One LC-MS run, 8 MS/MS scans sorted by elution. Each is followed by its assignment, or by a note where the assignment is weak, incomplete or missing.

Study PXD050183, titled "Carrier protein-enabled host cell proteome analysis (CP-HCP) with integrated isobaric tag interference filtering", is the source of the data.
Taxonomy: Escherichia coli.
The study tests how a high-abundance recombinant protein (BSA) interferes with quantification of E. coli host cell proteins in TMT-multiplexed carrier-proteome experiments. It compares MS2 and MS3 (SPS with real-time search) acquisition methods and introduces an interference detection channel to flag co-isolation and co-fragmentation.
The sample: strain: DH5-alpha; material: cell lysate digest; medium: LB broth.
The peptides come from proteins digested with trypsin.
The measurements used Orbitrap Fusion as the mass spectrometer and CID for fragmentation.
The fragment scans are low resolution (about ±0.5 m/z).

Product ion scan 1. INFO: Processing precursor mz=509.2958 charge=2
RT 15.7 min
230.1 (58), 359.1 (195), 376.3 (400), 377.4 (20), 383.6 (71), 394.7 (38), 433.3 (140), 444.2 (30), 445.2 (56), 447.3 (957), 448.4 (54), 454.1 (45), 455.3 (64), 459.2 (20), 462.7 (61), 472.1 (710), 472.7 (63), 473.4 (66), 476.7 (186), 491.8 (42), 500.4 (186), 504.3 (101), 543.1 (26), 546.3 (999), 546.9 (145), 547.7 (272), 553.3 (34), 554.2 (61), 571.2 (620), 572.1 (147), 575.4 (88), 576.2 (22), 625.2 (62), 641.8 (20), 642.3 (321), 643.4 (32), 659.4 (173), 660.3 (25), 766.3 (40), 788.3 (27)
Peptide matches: {"(+42.01)-NISDVAK(+229.16)": "55%"}
Peak assignments:
ion	m/z
y3	546.3
y2	447.3
b4	472.1
b5	571.2
y1	376.3
b6	642.3
y1-NH3	359.1
prec-H2O^2	500.4
b5 isotope	572.1
b6-NH3	625.2
b5-NH3	554.2
y2 isotope	448.4
b4-H2O	454.1
b5-H2O	553.3
a4	444.2
y1 isotope	377.4

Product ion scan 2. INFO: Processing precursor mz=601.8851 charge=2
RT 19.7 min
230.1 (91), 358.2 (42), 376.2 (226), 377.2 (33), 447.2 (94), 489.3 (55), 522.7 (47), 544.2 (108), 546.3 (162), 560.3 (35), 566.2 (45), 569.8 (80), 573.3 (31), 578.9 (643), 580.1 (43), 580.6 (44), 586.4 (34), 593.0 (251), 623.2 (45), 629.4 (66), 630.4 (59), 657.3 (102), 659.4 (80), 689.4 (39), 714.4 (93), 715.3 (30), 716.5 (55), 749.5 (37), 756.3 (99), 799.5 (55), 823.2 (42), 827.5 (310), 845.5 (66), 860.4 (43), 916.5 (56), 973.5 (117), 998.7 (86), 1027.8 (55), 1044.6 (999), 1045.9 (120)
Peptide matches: {"(+229.16)-GAERLAK(+229.16)": "95%"}
Monoisotopic mass: 1201.7549 Da; Precursor mass error: +0.7 ppm; Backbone bonds with an ion: 6 of 6; Order taken from the database: none
Peak assignments:
ion	m/z
b6	827.5
prec-H2O^2	593.0
y1	376.2
b5	756.3
y2	447.2
y5	845.5
y6	916.5
a6	799.5
y4	716.5
b2	358.2
y3	560.3
y1 isotope	377.2

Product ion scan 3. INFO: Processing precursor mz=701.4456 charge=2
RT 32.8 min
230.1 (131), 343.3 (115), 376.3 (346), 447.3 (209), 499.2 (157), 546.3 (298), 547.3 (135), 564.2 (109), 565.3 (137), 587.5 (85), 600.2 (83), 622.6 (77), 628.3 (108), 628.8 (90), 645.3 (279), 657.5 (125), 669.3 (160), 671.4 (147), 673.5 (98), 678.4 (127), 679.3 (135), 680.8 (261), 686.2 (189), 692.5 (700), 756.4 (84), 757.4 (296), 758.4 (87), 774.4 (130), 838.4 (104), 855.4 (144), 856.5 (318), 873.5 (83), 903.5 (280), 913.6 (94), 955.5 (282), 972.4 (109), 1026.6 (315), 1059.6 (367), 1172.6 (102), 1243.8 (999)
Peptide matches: {"(+229.16)-LGVEEVVAK(+229.16)": "99%"}
Monoisotopic mass: 1400.8645 Da; Precursor mass error: +8.7 ppm; Backbone bonds with an ion: 7 of 8; Species: Escherichia coli; Order taken from the database: G2-V3
Peak assignments:
ion	m/z
prec-H2O^2	692.5
y8	1059.6
y1	376.3
b6	856.5
b8	1026.6
y3	546.3
b5	757.4
b7	955.5
y6	903.5
y4	645.3
y2	447.3
b3	499.2
y3 isotope	547.3
y5	774.4
b1	343.3
b4	628.3
b6-H2O	838.4
b5 isotope	758.4
y5-H2O	756.4

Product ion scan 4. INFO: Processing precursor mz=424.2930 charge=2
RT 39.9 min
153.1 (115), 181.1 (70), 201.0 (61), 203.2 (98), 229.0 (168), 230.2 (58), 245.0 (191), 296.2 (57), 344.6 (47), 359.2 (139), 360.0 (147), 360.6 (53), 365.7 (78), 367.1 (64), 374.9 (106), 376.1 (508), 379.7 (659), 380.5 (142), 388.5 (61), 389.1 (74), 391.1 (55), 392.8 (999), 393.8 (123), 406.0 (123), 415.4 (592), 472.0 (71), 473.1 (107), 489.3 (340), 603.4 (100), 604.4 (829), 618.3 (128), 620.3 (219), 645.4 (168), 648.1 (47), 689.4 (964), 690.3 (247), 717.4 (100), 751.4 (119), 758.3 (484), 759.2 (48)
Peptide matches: no reliable match

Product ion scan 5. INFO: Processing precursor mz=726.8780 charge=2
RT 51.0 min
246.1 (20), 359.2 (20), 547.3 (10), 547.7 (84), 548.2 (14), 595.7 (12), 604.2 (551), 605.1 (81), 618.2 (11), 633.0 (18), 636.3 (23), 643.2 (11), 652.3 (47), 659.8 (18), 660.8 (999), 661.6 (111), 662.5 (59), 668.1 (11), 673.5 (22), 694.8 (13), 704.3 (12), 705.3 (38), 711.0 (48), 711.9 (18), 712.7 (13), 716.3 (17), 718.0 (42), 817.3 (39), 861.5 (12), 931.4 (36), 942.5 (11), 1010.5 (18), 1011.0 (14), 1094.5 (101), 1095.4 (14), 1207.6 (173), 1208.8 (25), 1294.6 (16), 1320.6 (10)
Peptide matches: no reliable match

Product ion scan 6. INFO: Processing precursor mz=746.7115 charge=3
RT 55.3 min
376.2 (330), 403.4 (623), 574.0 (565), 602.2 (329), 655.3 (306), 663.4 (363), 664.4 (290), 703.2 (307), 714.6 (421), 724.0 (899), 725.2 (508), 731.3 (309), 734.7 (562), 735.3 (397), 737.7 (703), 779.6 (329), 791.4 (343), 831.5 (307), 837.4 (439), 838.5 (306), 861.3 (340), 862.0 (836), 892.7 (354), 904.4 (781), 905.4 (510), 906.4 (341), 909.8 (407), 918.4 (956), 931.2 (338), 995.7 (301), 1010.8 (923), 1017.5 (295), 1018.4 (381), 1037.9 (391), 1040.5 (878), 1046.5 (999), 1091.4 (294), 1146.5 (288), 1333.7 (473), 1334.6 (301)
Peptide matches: unknown

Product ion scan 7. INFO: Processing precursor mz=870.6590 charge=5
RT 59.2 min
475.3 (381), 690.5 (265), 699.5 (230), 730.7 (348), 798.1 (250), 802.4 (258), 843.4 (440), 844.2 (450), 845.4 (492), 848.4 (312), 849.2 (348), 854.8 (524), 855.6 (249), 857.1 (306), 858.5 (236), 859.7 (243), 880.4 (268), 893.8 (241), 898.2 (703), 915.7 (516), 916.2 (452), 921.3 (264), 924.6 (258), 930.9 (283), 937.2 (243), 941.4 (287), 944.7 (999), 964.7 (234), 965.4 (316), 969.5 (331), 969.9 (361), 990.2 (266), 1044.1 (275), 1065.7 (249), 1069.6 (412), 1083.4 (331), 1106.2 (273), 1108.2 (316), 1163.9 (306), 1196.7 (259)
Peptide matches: none found

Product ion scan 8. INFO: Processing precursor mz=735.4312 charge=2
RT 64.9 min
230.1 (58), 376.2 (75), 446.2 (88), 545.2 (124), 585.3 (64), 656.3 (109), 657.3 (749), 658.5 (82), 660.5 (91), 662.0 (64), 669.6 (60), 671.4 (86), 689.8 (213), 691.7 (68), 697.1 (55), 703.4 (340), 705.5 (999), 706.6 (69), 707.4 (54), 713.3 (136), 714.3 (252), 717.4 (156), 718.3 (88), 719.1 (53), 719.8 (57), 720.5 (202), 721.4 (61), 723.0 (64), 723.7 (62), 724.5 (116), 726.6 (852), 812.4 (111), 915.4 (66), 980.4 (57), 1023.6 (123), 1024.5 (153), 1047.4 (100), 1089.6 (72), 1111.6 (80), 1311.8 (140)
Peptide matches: {"(+229.16)-ELLAGVPDLASR": "70%"}
Peak assignments:
ion	m/z
prec-H2O^2	726.6
b8	1024.5
b5	713.3
b6	812.4
b4	656.3
y4	446.2
y11	1111.6
b3	585.3
y10-H2O	980.4